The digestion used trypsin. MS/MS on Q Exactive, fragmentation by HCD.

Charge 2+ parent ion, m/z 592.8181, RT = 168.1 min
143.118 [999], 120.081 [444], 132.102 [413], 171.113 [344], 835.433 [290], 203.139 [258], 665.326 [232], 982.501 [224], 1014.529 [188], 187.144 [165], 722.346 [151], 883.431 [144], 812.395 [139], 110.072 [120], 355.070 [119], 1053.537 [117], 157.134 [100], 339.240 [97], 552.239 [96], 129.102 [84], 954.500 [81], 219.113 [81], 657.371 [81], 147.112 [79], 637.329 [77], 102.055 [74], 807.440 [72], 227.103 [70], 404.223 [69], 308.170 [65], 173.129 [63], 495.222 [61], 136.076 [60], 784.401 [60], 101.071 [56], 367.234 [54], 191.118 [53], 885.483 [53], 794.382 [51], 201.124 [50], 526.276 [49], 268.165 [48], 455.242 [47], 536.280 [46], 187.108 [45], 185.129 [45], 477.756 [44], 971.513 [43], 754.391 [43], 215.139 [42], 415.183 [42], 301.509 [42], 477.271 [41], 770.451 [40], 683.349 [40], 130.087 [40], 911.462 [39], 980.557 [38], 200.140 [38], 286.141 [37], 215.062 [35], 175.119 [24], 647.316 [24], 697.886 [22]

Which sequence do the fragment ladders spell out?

The precursor m/z of 592.8181 at charge 2+ translates to a neutral mass of 1183.622 Da.

The y-ion series, read from the C-terminus, with a start of 19.018 (water plus a proton):
y1 132.102: +113.084 = L/I
y2 203.139: +71.037 = A
y? 657.371: +454.232 = residues not identified by this step
y? 770.451: +113.080 = L/I
y? 885.483: +115.032 = D
y? 1014.529: +129.046 = E
Spacing between the final y ion and MH+: 170.10 = perhaps A + V, or G + L/I (order unknown)

b series, N-terminal end first, starting from the mass of a proton (1.007):
b2 171.113: +170.106 = perhaps A + V, or G + L/I (order unknown)
b4 415.183: +244.070 = perhaps D + E, or M(+15.99) + P (order unknown)
b6 665.326: +250.143 = perhaps H + L/I (order unknown)
b7 722.346: +57.020 = G
b8 835.433: +113.087 = L/I
b9 982.501: +147.068 = F
b10 1053.537: +71.036 = A
From the last b ion up to MH+ less water: 113.08 = L/I

Given the precursor mass, the b ion at 665.326 and the y ion at 657.371 break bonds that are 137.06 apart: H

So far the sequence reads (170.106 Da)EDLHGLFAL, with masses in place of the unread parts. Read L as L or I.

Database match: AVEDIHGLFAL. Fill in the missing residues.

AV weighs 170.106, for the gap of 170.106.
Total: 1183.624 Da calculated, 1183.622 Da from the precursor.

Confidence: very strong, 99%
Ions assigned: y1 = 132.102, y2 = 203.139, y6 = 657.371, y7 = 770.451, y8 = 885.483, y9 = 1014.529, b2 = 171.113, b4 = 415.183, b6 = 665.326, b7 = 722.346, b8 = 835.433, b9 = 982.501, b10 = 1053.537, y2-H2O = 185.129, b6-H2O = 647.316, a2 = 143.118, a6 = 637.329, a8 = 807.440, a9 = 954.500, int FA-CO = 191.118, int FA = 219.113, int IHG = 308.170, int HGLF = 455.242, int EDIH = 495.222, immonium E = 102.055, immonium H = 110.072, immonium F = 120.081